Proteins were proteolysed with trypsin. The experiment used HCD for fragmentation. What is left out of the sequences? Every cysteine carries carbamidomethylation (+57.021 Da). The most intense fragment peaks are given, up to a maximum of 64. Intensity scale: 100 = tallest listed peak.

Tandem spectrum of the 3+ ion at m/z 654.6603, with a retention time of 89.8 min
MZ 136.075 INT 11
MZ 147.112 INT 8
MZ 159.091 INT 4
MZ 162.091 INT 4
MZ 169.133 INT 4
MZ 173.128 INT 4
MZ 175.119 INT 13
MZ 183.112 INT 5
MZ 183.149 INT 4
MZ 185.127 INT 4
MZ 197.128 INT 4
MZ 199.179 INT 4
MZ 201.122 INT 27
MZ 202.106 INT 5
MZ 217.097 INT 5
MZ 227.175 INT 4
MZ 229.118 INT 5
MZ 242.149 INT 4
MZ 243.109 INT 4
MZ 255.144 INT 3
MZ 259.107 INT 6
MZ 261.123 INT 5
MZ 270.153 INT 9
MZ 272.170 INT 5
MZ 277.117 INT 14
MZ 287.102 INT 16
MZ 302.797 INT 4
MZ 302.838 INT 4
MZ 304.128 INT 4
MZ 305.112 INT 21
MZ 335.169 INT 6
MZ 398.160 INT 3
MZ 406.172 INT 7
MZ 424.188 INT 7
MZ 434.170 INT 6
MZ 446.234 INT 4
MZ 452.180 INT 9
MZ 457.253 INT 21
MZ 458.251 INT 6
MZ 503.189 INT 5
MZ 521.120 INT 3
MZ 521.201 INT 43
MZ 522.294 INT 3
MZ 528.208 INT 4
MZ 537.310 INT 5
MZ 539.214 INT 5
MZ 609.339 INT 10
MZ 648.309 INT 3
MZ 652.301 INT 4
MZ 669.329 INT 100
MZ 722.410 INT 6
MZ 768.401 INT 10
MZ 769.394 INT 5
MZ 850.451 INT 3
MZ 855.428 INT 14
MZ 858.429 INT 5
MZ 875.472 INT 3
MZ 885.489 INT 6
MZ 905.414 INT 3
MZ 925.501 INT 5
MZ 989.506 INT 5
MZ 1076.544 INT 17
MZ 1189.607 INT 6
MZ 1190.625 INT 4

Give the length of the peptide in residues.
The peptide has 17 residues.

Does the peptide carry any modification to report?
Yes (oxidation on H11).

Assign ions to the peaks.
175.119 -> y_1, 201.122 -> a_2, 229.118 -> b_2, 522.294 -> y_4, 609.339 -> y_5, 722.410 -> y_6, 858.429 -> y_15-H2O++, 875.472 -> y_7, 989.506 -> y_8, 1076.544 -> y_9

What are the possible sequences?
DLQSSNQLSNH(+15.99)ISSLFR (probable, 90%)